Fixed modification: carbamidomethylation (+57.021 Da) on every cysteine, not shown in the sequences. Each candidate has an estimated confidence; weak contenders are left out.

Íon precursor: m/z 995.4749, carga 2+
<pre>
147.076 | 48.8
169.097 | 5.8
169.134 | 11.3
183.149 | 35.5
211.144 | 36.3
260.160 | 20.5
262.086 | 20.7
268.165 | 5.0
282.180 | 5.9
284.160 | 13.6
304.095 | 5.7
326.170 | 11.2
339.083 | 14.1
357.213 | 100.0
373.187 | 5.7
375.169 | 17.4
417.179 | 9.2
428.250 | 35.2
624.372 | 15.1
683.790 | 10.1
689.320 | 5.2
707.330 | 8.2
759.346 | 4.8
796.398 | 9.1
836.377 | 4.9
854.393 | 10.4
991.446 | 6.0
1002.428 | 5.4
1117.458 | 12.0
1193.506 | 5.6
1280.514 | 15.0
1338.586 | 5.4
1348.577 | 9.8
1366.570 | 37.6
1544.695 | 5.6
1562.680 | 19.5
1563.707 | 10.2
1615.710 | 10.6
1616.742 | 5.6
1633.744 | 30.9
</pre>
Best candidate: (ac)-WQNVHFHCSGAPVAPLQ
Confidence: 0.90
Other contenders: n/a
Molecular formula: C90H128N26O24S | Monoisotopic mass: 1988.9316 Da | Explained intensity: 71% | From protein: Calcium/calmodulin-dependent protein kinase type II subunit beta (Camk2b, P28652) | Taxon: Mus musculus | Order taken from the database: W1-H5, C8-A11, P12-V13
Fragment annotation: 147.076 = y1, 169.097 = internal-AP, 183.149 = internal-PL-CO, 211.144 = internal-PL, 260.160 = y2, 268.165 = internal-APV, 282.180 = internal-APL, 357.213 = y3, 428.250 = y4, 624.372 = y6, 683.790 = b11 2+, 689.320 = b5-H2O, 707.330 = b5, 836.377 = b6-H2O, 854.393 = b6, 991.446 = b7, 1338.586 = a11, 1366.570 = b11, 1544.695 = b13-H2O, 1562.680 = b13, 1615.710 = b14-H2O, 1633.744 = b14

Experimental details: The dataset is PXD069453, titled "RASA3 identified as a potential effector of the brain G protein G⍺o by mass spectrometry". The sample derives from Mus musculus. Experimental condition: material: whole brain lysate immunoprecipitate; treatment: anti-Gαo IP, GTPγS; dose: 100 µM nucleotide; extract: gel plug in-gel tryptic digest. Enzyme used for proteolysis: trypsin. Run on Q Exactive Plus, fragmented with HCD.